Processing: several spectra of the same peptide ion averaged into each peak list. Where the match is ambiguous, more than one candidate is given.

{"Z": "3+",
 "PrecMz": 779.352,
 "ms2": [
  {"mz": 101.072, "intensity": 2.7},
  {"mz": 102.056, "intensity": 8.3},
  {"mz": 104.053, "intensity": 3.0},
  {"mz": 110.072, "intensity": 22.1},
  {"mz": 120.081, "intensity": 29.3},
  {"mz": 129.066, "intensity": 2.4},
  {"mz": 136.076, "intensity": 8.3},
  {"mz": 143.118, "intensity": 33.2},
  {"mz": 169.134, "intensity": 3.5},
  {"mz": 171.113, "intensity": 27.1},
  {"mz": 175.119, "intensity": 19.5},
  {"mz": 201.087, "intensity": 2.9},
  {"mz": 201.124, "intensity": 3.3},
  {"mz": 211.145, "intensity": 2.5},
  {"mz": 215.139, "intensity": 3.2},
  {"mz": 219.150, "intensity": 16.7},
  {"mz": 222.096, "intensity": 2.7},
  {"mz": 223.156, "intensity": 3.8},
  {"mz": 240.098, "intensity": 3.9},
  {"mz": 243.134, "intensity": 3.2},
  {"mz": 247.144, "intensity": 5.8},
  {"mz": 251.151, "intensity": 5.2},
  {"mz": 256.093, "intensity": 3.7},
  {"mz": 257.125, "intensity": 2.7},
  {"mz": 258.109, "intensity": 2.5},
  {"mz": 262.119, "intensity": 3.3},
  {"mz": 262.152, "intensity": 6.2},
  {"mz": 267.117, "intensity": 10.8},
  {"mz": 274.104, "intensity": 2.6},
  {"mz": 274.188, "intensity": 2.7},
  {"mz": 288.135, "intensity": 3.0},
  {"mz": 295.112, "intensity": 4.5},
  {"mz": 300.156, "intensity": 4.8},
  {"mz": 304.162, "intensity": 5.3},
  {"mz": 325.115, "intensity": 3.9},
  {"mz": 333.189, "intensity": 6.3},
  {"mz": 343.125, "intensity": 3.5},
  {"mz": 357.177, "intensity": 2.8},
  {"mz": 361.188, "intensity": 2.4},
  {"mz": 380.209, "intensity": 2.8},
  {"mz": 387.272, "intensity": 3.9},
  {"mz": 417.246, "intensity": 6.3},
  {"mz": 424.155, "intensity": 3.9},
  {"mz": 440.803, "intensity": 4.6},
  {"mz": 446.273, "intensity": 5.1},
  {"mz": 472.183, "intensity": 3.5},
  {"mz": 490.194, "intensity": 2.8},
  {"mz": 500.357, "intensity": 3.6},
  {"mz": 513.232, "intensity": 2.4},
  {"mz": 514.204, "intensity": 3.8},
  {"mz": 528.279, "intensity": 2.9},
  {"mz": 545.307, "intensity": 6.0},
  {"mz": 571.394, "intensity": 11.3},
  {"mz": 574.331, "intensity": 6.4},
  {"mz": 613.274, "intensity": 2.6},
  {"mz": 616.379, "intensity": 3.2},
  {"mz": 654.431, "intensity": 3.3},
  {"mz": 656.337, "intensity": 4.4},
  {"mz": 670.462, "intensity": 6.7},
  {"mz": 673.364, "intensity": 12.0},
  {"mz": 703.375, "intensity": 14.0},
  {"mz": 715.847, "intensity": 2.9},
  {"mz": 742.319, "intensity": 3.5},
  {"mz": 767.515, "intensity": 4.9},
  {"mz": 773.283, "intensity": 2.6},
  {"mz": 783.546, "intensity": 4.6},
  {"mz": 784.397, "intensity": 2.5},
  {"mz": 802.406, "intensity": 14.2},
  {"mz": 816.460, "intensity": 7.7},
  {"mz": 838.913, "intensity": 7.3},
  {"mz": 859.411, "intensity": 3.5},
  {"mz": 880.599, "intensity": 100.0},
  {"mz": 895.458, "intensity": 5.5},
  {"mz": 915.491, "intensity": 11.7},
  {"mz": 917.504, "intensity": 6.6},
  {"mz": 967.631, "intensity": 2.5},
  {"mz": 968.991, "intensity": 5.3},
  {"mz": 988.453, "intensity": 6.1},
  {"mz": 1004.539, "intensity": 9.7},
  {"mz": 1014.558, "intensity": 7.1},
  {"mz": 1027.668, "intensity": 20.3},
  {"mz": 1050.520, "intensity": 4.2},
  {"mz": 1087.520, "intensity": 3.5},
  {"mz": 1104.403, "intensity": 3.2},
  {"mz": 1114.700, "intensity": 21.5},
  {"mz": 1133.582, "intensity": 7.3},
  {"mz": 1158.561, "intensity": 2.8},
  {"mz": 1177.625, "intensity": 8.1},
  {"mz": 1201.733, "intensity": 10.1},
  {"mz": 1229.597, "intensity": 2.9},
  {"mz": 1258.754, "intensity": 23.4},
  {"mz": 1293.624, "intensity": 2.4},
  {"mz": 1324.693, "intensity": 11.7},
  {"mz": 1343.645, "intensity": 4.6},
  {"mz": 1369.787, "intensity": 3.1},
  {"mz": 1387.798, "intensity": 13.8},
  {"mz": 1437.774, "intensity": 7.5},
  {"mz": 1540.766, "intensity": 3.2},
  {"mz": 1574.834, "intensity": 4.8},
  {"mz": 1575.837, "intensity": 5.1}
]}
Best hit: MYEFSDMAEVESTLEQLASR
Match probability: 99%
PTMs: none
Cleavages seen: 14 of 19
Peaks accounted for: [(101.072, "imm(Q)"), (102.056, "imm(E)"), (104.053, "imm(M)"), (120.081, "imm(F)"), (136.076, "imm(Y)"), (175.119, "y1"), (262.152, "y2"), (267.117, "a2"), (295.112, "b2"), (300.156, "internal-AEV"), (333.189, "y3"), (424.155, "b3"), (446.273, "y4"), (574.331, "y5"), (703.375, "y6"), (773.283, "b6"), (816.460, "y7"), (917.504, "y8"), (1004.539, "y9"), (1104.403, "b9"), (1133.582, "y10")]

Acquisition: Species of origin: Escherichia coli. Fragmentation method: HCD.